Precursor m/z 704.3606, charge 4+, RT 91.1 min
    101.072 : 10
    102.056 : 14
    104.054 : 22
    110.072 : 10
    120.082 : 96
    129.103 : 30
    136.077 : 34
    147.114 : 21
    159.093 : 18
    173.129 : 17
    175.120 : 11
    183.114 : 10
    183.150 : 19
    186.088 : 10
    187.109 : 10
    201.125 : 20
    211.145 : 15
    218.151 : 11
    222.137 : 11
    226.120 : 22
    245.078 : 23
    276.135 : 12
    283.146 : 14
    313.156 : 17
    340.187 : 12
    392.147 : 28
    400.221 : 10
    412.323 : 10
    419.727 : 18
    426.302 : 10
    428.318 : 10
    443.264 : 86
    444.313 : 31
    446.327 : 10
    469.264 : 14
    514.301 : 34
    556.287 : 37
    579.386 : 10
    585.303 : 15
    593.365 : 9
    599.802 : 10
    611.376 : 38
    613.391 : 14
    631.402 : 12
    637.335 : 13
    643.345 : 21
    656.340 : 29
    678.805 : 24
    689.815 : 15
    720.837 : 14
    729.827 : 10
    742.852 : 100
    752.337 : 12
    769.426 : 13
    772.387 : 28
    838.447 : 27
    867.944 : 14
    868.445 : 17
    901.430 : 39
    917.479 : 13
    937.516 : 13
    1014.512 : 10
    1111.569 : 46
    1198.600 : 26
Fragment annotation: 147.114 -> y1; 218.151 -> y2; 443.264 -> y4; 222.137 -> y4^2; 514.301 -> y5; 643.345 -> y6; 772.387 -> y7; 901.430 -> y8; 1014.512 -> y9; 1111.569 -> y10; 556.287 -> y10^2; 1198.600 -> y11; 599.802 -> y11^2; 201.125 -> b2; 400.221 -> b4; 585.303 -> b6; 656.340 -> b7; 769.426 -> b8; 129.103 -> y1-H2O; 183.114 -> b2-H2O; 838.447 -> b9-H2O; 937.516 -> b10-H2O; 173.129 -> a2; 183.150 -> internal PL-CO; 186.088 -> internal QG; 187.109 -> internal SV; 211.145 -> internal PL; 226.120 -> internal PQ; 340.187 -> internal PLE; 101.072 -> Imm-Q; 102.056 -> Imm-E; 104.054 -> Imm-M
Putative peptide: LSAQGQAISVVGSLSSMSPLEEEAPQAK
Conf.: very strong, 99%
Modified residues: none
Calculated monoisotopic mass: 2813.4117 Da
Mass error: +0.6 ppm
Protein: Symplekin (SYMPK, Q92797)
Location: 493-520
Species: Homo sapiens
Neutral mass: 2813.413 Da

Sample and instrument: Sample organism: Homo sapiens. Conditions of this sample: material: bladder tissue; method: LC-MS/MS, Q Exactive HF. Proteolysis: trypsin. Precursors were fragmented using HCD.